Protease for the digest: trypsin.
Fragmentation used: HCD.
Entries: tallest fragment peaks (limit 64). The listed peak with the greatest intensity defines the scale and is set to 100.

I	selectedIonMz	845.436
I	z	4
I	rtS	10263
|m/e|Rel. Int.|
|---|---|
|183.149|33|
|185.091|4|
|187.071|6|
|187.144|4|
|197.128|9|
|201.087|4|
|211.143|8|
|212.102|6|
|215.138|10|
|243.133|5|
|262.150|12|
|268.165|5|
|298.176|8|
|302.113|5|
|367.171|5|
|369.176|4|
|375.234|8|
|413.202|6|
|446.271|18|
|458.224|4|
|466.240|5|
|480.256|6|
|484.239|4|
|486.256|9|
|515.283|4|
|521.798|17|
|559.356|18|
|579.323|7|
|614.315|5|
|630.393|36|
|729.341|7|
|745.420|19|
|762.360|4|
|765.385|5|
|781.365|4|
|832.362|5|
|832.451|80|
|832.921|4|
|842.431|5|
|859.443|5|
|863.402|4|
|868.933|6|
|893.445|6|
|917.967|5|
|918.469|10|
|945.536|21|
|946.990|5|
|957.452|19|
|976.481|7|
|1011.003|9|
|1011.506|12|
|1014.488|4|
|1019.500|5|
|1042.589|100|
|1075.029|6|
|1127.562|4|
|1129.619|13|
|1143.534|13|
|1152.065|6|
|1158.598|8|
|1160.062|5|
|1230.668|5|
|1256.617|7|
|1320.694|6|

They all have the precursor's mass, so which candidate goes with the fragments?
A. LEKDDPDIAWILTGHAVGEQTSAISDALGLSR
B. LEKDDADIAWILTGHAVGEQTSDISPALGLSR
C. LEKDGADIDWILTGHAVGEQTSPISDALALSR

Best fit: C

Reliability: very strong
Peak labels:
1042.59	y10
832.45	y8
630.39	y6
183.15	int(PI-CO)
945.54	y9
957.45	b9
745.42	y7
446.27	y4
559.36	y5
521.80	y10++
1143.53	b10
1129.62	y11
262.15	y2
1011.51	b19++ M+1
918.47	b17++ M+1
215.14	a2
486.26	b4
1011.00	b19++
375.23	y3
298.18	int(SPI)
211.14	int(PI)
1256.62	b11
729.34	b7
1075.03	b20++
187.07	int(AD)
413.20	b8-NH3++
1230.67	y12
367.17	int(TGHA)
243.13	b2
917.97	b17++
1160.06	b22-H2O++
842.43	b8
302.11	int(DW)
614.32	b6
832.92	b15++
185.09	int(SP)
484.24	int(PISDA)